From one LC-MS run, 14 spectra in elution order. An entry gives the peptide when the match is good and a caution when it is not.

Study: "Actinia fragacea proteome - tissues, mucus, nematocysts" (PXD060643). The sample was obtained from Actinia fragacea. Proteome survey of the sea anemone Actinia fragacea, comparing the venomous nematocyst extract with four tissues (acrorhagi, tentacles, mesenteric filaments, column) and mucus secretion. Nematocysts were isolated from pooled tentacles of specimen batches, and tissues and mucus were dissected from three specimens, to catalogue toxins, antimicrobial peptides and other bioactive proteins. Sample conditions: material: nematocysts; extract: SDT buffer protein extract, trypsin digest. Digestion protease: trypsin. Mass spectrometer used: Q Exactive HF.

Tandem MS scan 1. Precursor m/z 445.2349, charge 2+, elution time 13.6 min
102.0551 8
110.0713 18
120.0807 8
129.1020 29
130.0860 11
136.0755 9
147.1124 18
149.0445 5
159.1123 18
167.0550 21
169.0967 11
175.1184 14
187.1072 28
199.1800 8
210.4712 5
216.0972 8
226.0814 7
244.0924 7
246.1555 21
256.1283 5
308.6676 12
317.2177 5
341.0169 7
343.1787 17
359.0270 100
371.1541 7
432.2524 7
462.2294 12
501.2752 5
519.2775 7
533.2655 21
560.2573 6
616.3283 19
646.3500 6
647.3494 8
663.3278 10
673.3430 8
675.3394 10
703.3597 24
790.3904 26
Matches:
1. VSSPSDAVK	near certain
Formula: C37H64N10O15; Protein match: Acyl-CoA dehydrogenase family member 10-like (LOC116292790, A0A6P8HTJ2); Stretches of unproven order: S5-D6, A7-V8
Explained peaks: 147.1124 y1, 317.2177 y3, 519.2775 y5, 616.3283 y6, 308.6676 y6²⁺, 703.3597 y7, 790.3904 y8, 187.1072 b2, 129.1020 y1-H2O, 130.0860 y1-NH3, 343.1787 y7-H2O²⁺, 169.0967 b2-H2O, 256.1283 b3-H2O, 159.1123 a2, 371.1541 int. PSDA

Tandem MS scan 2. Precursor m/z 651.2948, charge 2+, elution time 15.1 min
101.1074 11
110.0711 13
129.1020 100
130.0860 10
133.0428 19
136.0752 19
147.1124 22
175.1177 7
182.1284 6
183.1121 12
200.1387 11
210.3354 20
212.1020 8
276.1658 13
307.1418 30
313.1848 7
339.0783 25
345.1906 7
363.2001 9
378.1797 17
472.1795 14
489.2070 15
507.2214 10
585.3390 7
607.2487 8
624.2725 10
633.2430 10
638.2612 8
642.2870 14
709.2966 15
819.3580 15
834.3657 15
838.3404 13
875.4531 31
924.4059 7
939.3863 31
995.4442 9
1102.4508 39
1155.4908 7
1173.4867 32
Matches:
1. KAYTEAMEAC[Carbamidomethyl]K	near certain
Formula: C54H88N14O19S2; Protein match: 14-3-3-like protein 2 (LOC116286467, A0A6P8H7Y1); Stretches of unproven order: none
Explained peaks: 147.1124 y1, 307.1418 y2, 378.1797 y3, 507.2214 y4, 638.2612 y5, 709.2966 y6, 838.3404 y7, 939.3863 y8, 1102.4508 y9, 1173.4867 y10, 200.1387 b2, 363.2001 b3, 924.4059 b8, 995.4442 b9, 129.1020 y1-H2O, 130.0860 y1-NH3, 489.2070 y4-H2O, 182.1284 b2-H2O, 183.1121 b2-NH3, 345.1906 b3-H2O, 101.1074 a1, 642.2870 p-H2O²⁺, 133.0428 imm C(cam), 136.0752 imm Y

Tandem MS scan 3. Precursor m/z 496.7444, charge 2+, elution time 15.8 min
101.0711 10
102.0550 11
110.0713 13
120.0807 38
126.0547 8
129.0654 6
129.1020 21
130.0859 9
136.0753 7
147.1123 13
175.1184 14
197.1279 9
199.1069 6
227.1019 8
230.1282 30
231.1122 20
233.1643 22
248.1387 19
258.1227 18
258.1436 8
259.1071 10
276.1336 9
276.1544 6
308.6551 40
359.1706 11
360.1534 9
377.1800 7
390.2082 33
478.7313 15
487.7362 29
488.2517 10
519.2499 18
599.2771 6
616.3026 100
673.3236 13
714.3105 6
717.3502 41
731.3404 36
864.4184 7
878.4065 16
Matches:
1. QFTPEGGTR	near certain
Formula: C42H65N13O15; Protein match: Mitochondrial carnitine/acylcarnitine carrier protein-like (LOC116287794, A0A6P8H1T1); Stretches of unproven order: G6-T8
Explained peaks: 175.1184 y1, 390.2082 y4, 519.2499 y5, 616.3026 y6, 308.6551 y6²⁺, 717.3502 y7, 864.4184 y8, 276.1336 b2, 377.1800 b3, 599.2771 y6-NH3, 258.1227 b2-H2O, 259.1071 b2-NH3, 359.1706 b3-H2O, 360.1534 b3-NH3, 101.0711 a1, 248.1387 a2, 487.7362 p-H2O²⁺, 199.1069 int. TP, 227.1019 int. PE, 102.0550 imm E, 120.0807 imm F

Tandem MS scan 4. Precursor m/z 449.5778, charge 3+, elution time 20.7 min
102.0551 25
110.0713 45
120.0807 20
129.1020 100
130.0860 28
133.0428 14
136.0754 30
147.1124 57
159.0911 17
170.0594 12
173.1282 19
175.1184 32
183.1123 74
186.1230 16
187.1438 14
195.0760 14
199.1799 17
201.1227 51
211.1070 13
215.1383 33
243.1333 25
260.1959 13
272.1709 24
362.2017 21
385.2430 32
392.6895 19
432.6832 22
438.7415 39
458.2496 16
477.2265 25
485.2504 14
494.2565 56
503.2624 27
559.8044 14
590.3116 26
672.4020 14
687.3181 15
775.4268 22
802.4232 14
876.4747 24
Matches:
1. EVIETGKLDTNK	near certain
Formula: C57H99N15O22; Protein match: Uncharacterized protein LOC116306924 isoform X3 (LOC116306924, A0A6P8J0F4); Stretches of unproven order: E1-V2, G6-K7, T10-N11
Explained peaks: 147.1124 y1, 362.2017 y3, 477.2265 y4, 590.3116 y5, 775.4268 y7, 876.4747 y8, 438.7415 y8²⁺, 503.2624 y9²⁺, 559.8044 y10²⁺, 129.1020 y1-H2O, 130.0860 y1-NH3, 494.2565 y9-H2O²⁺, 211.1070 b2-H2O, 102.0551 a1, 201.1227 a2

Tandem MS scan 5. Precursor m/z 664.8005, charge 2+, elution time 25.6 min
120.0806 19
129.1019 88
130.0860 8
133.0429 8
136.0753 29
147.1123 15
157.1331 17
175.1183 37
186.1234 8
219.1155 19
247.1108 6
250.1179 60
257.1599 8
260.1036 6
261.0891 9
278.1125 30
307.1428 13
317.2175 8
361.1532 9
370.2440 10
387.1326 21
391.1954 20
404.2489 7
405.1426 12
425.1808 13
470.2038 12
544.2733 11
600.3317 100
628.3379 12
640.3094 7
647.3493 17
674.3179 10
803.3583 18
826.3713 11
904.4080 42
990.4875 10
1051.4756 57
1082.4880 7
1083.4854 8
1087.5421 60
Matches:
1. M[Oxidation]VNAAGEAVYC[Carbamidomethyl]K	near certain
Formula: C55H89N15O19S2; Protein match: Catalase (LOC116300772, A0A6P8IFP3); Stretches of unproven order: M1-V2, G6-E7, A8-V9
Explained peaks: 147.1123 y1, 307.1428 y2, 470.2038 y3, 640.3094 y5, 826.3713 y7, 1082.4880 y10, 247.1108 b2, 361.1532 b3, 129.1019 y1-H2O, 130.0860 y1-NH3, 219.1155 a2, 133.0429 imm C(cam), 136.0753 imm Y, 1083.4854 y10 isotope

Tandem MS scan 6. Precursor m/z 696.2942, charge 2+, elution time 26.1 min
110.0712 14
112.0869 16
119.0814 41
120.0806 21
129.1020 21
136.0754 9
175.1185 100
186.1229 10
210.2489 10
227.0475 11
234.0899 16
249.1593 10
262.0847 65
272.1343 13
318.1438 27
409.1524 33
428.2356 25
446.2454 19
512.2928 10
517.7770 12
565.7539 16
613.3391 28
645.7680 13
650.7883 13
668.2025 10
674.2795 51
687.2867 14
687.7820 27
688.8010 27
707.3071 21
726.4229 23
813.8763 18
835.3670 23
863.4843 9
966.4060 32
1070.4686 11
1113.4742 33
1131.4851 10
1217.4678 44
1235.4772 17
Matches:
1. TC[Carbamidomethyl]FMQYDRDR	near certain
Formula: C57H86N18O19S2; Protein match: Sorcin-like isoform X1 (LOC116305206, A0A6P8IVC6); Stretches of unproven order: M4-D7, R8-D9
Explained peaks: 175.1185 y1, 446.2454 y3, 565.7539 y8²⁺, 645.7680 y9²⁺, 262.0847 b2, 409.1524 b3, 1217.4678 b9, 272.1343 y2-H2O, 428.2356 y3-H2O, 707.3071 y5-NH3, 835.3670 y6-NH3, 966.4060 y7-NH3, 1113.4742 y8-NH3, 234.0899 a2, 687.2867 p-H2O²⁺, 687.7820 p-NH3²⁺, 112.0869 imm R-NH3, 120.0806 imm F, 136.0754 imm Y

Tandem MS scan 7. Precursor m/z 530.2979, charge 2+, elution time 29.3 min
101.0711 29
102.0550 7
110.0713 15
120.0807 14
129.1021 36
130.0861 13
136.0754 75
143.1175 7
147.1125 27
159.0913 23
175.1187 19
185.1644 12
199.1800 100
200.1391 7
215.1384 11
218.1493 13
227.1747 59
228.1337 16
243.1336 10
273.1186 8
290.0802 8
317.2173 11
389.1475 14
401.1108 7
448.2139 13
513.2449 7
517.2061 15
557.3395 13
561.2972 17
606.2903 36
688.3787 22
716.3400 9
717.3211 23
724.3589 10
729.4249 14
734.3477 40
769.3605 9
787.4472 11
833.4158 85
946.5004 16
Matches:
1. LLVQC[Carbamidomethyl]EVAK	near certain
Formula: C46H82N12O14S; Protein match: dCMP deaminase (LOC116304817, A0A6P8ITV8); Stretches of unproven order: C5-E6
Explained peaks: 147.1125 y1, 218.1493 y2, 317.2173 y3, 606.2903 y5, 734.3477 y6, 833.4158 y7, 946.5004 y8, 227.1747 b2, 129.1021 y1-H2O, 130.0861 y1-NH3, 200.1391 y2-H2O, 716.3400 y6-H2O, 717.3211 y6-NH3, 199.1800 a2, 228.1337 int. VQ, 290.0802 int. C[Carbamidomethyl]E, 389.1475 int. C[Carbamidomethyl]EV, 517.2061 int. VQC[Carbamidomethyl]E, 101.0711 imm Q, 102.0550 imm E

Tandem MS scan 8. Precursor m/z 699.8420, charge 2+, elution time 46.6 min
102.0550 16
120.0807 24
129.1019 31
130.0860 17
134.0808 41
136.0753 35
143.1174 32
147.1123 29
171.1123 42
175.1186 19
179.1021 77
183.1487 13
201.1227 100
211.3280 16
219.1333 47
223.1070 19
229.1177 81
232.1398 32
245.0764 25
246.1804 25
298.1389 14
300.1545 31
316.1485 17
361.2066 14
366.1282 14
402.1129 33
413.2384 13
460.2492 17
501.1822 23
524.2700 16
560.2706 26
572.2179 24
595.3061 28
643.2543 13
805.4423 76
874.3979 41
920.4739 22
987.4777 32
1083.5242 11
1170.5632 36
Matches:
1. VESYDPIAYDVK	near certain
Formula: C64H95N13O22; Protein match: Microtubule-actin cross-linking factor 1-like (LOC116304392, A0A6P8IUX8); Stretches of unproven order: V1-E2, P6-I7
Explained peaks: 147.1123 y1, 246.1804 y2, 361.2066 y3, 524.2700 y4, 595.3061 y5, 805.4423 y7, 920.4739 y8, 1083.5242 y9, 1170.5632 y10, 229.1177 b2, 316.1485 b3, 129.1019 y1-H2O, 130.0860 y1-NH3, 298.1389 b3-H2O, 201.1227 a2, 366.1282 int. SYD, 560.2706 int. PIAYD, 102.0550 imm E, 136.0753 imm Y

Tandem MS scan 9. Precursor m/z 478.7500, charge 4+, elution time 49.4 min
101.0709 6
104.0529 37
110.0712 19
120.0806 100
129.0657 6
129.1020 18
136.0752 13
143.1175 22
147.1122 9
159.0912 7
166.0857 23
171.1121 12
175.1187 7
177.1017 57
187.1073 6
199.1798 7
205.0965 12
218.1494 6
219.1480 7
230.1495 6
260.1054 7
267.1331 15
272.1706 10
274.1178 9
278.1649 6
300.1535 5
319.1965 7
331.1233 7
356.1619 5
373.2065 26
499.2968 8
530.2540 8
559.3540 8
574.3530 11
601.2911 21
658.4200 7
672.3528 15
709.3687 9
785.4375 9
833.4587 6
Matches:
1. GFMNSSGHAILEIHVTKA	toss-up
Explained peaks: 218.1494 y2, 319.1965 y3, 278.1649 y5²⁺, 205.0965 b2, 177.1017 a2, 230.1495 int. TK, 104.0529 imm M, 110.0712 imm H, 120.0806 imm F

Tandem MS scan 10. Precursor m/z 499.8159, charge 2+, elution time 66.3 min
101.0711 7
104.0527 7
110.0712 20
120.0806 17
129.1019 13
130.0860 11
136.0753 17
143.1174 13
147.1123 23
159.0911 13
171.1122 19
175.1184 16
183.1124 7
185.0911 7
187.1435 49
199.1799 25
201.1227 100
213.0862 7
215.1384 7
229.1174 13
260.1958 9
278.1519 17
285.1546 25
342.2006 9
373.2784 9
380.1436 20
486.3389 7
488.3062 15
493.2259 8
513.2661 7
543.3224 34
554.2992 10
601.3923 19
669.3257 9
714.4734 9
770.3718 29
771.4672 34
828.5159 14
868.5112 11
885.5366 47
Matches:
1. LGNLLDLIK	very likely
2. IGNLIDILK	long shot
I/L variants: identical fragment masses.
Formula: C46H83N11O13; Stretches of unproven order: none
Explained peaks (best match): 147.1123 y1, 260.1958 y2, 373.2784 y3, 488.3062 y4, 601.3923 y5, 714.4734 y6, 828.5159 y7, 885.5366 y8, 171.1122 b2, 285.1546 b3, 129.1019 y1-H2O, 130.0860 y1-NH3, 868.5112 y8-NH3, 143.1174 a2, 342.2006 int. LLD

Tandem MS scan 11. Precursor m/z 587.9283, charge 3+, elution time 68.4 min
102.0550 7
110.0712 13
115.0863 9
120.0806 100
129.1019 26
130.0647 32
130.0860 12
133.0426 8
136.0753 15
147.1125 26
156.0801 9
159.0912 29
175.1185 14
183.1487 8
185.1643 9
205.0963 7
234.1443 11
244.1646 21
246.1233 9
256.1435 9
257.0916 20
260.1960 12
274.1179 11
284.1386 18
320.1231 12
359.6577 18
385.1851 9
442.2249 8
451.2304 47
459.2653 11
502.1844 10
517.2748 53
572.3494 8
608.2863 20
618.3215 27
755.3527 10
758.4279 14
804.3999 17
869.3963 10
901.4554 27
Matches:
1. FGHC[Carbamidomethyl]PFFNFGC[Carbamidomethyl]MLK	near certain
Formula: C82H112N20O18S3; Stretches of unproven order: F1-G2, H3-C4, P5-F7, G10-M12
Explained peaks: 147.1125 y1, 260.1960 y2, 608.2863 y5, 755.3527 y6, 869.3963 y7, 205.0963 b2, 502.1844 b4, 129.1019 y1-H2O, 130.0860 y1-NH3, 110.0712 imm H, 120.0806 imm F, 133.0426 imm C(cam)

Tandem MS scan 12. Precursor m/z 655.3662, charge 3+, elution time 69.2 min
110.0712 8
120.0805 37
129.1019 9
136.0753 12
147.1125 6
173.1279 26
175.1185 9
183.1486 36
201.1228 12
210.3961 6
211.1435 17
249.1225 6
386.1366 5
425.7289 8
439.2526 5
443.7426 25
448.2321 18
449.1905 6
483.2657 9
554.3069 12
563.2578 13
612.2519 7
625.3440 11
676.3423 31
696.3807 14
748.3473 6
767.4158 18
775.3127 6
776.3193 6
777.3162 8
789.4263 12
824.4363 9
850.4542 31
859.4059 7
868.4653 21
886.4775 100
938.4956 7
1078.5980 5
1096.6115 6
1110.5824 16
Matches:
1. VFVHAAAATPIPLLDAMAR	near certain
Formula: C90H146N24O23S; Protein match: Uncharacterized protein LOC116288363 (LOC116288363, A0A6P8H3P5); Stretches of unproven order: V1-H4, P10-I11, A16-A18
Explained peaks: 175.1185 y1, 448.2321 y4, 563.2578 y5, 676.3423 y6, 789.4263 y7, 886.4775 y8, 443.7426 y8²⁺, 1096.6115 y10, 483.2657 b4, 554.3069 b5, 625.3440 b6, 696.3807 b7, 767.4158 b8, 868.4653 b9, 1078.5980 b11, 850.4542 b9-H2O, 425.7289 b9-H2O²⁺, 183.1486 int. PI-CO, 211.1435 int. PI, 439.2526 int. PLLD, 110.0712 imm H, 120.0805 imm F

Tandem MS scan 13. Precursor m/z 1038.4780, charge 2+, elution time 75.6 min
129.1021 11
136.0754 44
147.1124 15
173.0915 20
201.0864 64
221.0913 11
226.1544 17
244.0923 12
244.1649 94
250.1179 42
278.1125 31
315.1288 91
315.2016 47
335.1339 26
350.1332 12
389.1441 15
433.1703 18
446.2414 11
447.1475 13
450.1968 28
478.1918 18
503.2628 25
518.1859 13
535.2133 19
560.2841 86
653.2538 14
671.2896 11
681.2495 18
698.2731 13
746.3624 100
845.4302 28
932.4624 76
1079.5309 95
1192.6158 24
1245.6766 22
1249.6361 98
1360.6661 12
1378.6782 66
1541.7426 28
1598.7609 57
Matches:
1. AENYGYEGLFSVWGGMAPK	near certain
Formula: C96H134N22O28S; Protein match: LOW QUALITY PROTEIN: ammonium transporter Rh type C-like (LOC116288865, A0A6P8H7X6); Stretches of unproven order: A1-E2
Explained peaks: 147.1124 y1, 244.1649 y2, 315.2016 y3, 446.2414 y4, 503.2628 y5, 560.2841 y6, 746.3624 y7, 845.4302 y8, 932.4624 y9, 1079.5309 y10, 1192.6158 y11, 1249.6361 y12, 1378.6782 y13, 1541.7426 y14, 1598.7609 y15, 201.0864 b2, 315.1288 b3, 478.1918 b4, 535.2133 b5, 698.2731 b6, 129.1021 y1-H2O, 226.1544 y2-H2O, 1360.6661 y13-H2O, 518.1859 b5-NH3, 681.2495 b6-NH3, 173.0915 a2, 450.1968 a4, 221.0913 int. YG, 244.0923 int. EN, 250.1179 int. NY-CO, 278.1125 int. NY, 335.1339 int. NYG, 350.1332 int. GYE, 136.0754 imm Y

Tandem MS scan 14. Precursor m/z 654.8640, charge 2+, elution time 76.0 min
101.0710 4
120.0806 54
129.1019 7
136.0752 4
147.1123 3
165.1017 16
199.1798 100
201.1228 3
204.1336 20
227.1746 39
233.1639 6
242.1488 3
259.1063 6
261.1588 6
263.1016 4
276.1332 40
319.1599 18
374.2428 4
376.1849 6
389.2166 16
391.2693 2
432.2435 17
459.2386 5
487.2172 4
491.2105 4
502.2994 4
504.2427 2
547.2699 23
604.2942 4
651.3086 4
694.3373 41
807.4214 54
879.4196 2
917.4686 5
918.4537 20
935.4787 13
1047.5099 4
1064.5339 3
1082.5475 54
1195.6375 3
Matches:
1. LIFQLFDLDGK	near certain
Formula: C63H97N13O17; Protein match: Calcium-binding mitochondrial carrier protein Aralar1-like (LOC116308297, A0A6P8J4E0); Stretches of unproven order: none
Explained peaks: 147.1123 y1, 204.1336 y2, 319.1599 y3, 432.2435 y4, 547.2699 y5, 694.3373 y6, 807.4214 y7, 935.4787 y8, 1082.5475 y9, 1195.6375 y10, 227.1746 b2, 374.2428 b3, 502.2994 b4, 129.1019 y1-H2O, 917.4686 y8-H2O, 918.4537 y8-NH3, 459.2386 y8-H2O²⁺, 1064.5339 y9-H2O, 199.1798 a2, 233.1639 int. IF-CO, 242.1488 int. QL, 261.1588 int. IF, 263.1016 int. FD, 276.1332 int. FQ, 376.1849 int. LFD, 389.2166 int. IFQ, 491.2105 int. FDLD, 504.2427 int. QLFD, 101.0710 imm Q, 120.0806 imm F